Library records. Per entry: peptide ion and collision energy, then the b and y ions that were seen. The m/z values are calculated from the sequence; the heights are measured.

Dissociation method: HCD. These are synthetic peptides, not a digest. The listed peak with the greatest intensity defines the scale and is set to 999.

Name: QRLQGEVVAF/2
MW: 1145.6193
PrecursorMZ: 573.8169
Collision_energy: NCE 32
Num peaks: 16
166.086 545 y1
237.123 403 y2
285.167 21 b2
292.169 8 b5²⁺
336.192 22 y3
356.690 170 b6²⁺
398.251 14 b3
406.225 170 b7²⁺
455.759 29 b8²⁺
491.277 6 b9²⁺
526.310 60 b4
583.331 23 b5
712.374 606 b6
811.442 999 b7
910.510 528 b8
981.548 190 b9

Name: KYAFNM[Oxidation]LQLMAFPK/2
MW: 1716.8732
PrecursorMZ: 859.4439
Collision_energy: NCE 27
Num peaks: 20
147.113 99 y1
244.166 999 y2
292.166 90 b2
363.203 56 b3
391.234 261 y3
462.271 118 y4
510.271 97 b4
563.292 39 b9²⁺
593.312 38 y5
664.331 48 b11²⁺
706.396 43 y6
834.454 106 y7
1012.492 88 b8
1125.576 47 b9
1208.617 57 y10
1256.617 43 b10
1327.654 95 b11
1355.685 106 y11
1426.722 110 y12
1474.722 186 b12

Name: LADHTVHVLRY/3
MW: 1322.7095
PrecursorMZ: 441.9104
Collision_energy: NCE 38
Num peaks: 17
182.081 110 y1
185.128 115 b2
338.182 277 y2
344.200 247 y5²⁺
387.698 15 b7²⁺
444.259 64 y7²⁺
451.266 466 y3
512.788 184 y8²⁺
538.262 67 b5
550.335 644 y4
570.301 75 y9²⁺
605.820 93 y10²⁺
637.330 43 b6
687.394 999 y5
786.462 698 y6
887.510 788 y7
1024.569 30 y8

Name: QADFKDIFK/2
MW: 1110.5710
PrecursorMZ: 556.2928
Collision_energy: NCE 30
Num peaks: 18
147.113 999 y1
200.103 181 b2
294.181 663 y2
315.130 77 b3
399.231 540 y6²⁺
407.265 459 y3
456.745 181 y7²⁺
462.198 20 b4
483.240 72 b8²⁺
492.263 182 y8²⁺
522.292 399 y4
650.387 379 y5
705.320 117 b6
797.456 307 y6
818.404 105 b7
912.483 649 y7
965.473 131 b8
983.520 204 y8

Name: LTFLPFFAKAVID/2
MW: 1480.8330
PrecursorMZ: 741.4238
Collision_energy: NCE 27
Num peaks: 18
134.045 48 y1
215.139 237 b2
247.129 203 y2
362.207 531 b3
475.292 160 b4
504.282 319 y9²⁺
545.329 98 y5
560.824 81 y10²⁺
568.829 62 b10²⁺
616.366 117 y6
674.905 97 b12²⁺
719.413 60 b6
763.435 117 y7
1007.556 999 y9
1120.640 79 y10
1136.650 142 b10
1235.719 251 b11
1267.708 44 y11

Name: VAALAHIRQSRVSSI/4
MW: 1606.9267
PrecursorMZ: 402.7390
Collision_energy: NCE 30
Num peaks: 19
110.071 22 imm H
132.102 34 y1
171.113 58 b2
219.134 14 y2
242.150 14 b3
394.895 95 y10³⁺
418.574 94 y11³⁺
456.269 142 y12³⁺
466.767 43 y8²⁺
479.948 143 y13³⁺
503.627 76 y14³⁺
523.309 113 y9²⁺
524.307 14 b10²⁺
591.839 312 y10²⁺
627.357 999 y11²⁺
648.367 7 y6
683.899 686 y12²⁺
719.418 224 y13²⁺
776.426 13 y7